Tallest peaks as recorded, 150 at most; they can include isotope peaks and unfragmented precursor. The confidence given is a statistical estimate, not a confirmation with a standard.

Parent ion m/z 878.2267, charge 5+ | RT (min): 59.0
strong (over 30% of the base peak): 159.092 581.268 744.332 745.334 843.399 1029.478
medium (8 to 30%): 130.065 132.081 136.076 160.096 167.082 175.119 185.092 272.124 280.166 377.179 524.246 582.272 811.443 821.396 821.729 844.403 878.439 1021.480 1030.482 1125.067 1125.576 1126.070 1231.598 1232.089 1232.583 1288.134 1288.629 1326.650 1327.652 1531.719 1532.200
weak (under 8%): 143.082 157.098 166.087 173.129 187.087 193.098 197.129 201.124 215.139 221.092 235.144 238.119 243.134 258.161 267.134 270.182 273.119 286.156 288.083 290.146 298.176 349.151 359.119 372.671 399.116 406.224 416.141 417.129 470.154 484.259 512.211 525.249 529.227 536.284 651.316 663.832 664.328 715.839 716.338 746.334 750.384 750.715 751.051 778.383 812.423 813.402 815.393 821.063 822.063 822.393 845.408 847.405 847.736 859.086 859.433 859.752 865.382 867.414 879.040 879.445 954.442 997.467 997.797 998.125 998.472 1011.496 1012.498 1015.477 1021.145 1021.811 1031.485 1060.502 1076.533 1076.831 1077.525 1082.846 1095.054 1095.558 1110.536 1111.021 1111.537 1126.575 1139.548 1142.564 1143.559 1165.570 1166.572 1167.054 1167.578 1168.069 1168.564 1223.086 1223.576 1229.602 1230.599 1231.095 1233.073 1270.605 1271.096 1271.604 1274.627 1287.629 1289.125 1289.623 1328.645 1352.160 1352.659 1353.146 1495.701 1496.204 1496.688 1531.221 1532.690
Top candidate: MDAQ[+0.9840]EHKISLFEGANFKGNTIEIQGDDAPSLWVYGFSDR, probable
Explained intensity: 71%
Source protein: Beta-crystallin B1 (CRYBB1, P53674)
Measured neutral mass: 4386.097 Da
Order taken from the database: M1-I8, S9-F11, G13-T20, G25-D27
Ions assigned:
- 136.076: imm(Y)
- 157.098: internal-PS-CO
- 159.092: imm(W)
- 160.096: imm(W) isotope
- 167.082: internal-PS-H2O
- 173.129: internal-IS-CO
- 175.119: y1
- 185.092: internal-PS
- 193.098: internal-YG-CO
- 197.129: internal-TI-H2O
- 201.124: internal-IS
- 215.139: internal-TI
- 221.092: internal-YG
- 243.134: internal-IE
- 258.161: internal-WV-CO
- 273.119: y2-NH3
- 280.166: internal-PSL-H2O
- 286.156: internal-WV
- 288.083: internal-GDD
- 290.146: y2
- 298.176: internal-PSL
- 359.119: internal-GDDA
- 372.671: y6++
- 377.179: y3
- 416.141: internal-QGDD
- 484.259: internal-PSLW
- 524.246: y4
- 525.249: y4 isotope
- 581.268: y5
- 582.272: y5 isotope
- 651.316: b11++
- 663.832: y11++
- 664.328: y11++ isotope
- 715.839: b12++
- 716.338: b12++ isotope
- 744.332: y6
- 745.334: y6 isotope
- 746.334: y6 2nd isotope
- 778.383: b21+++
- 821.396: b22+++
- 821.729: b22+++ isotope
- 822.063: b22+++ 2nd isotope
- 822.393: b22+++ 3rd isotope
- 843.399: y7
- 844.403: y7 isotope
- 845.408: y7 2nd isotope
- 859.086: b23+++
- 954.442: b8
- 997.467: b27+++
- 997.797: b27+++ isotope
- 998.125: b27+++ 2nd isotope
- 1021.145: b28+++
- 1021.480: b28+++ isotope
- 1021.811: b28+++ 2nd isotope
- 1029.478: y8
- 1030.482: y8 isotope
- 1031.485: y8 2nd isotope
- 1110.536: b20++
- 1142.564: y9
- 1143.559: y9 isotope
- 1167.054: b21++
- 1223.086: b22-NH3++
- 1229.602: y10
- 1230.599: y10 isotope
- 1231.598: b22++
- 1232.089: b22++ isotope
- 1232.583: b22++ 2nd isotope
- 1288.134: b23++
- 1288.629: b23++ isotope
- 1289.125: b23++ 2nd isotope
- 1289.623: b23++ 3rd isotope
- 1326.650: y11
- 1327.652: y11 isotope
- 1328.645: y11 2nd isotope
- 1352.160: b24++
- 1352.659: b24++ isotope
- 1495.701: b27++
- 1496.204: b27++ isotope
- 1531.221: b28++
- 1531.719: b28++ isotope

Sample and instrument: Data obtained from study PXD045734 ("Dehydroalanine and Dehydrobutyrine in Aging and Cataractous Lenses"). The sample under study is from Homo sapiens. Recorded for this sample: material: lens fiber cells; extract: urea-soluble fraction; lens region: inner nucleus. Enzyme: trypsin. Precursors were fragmented using HCD; instrument: Q Exactive.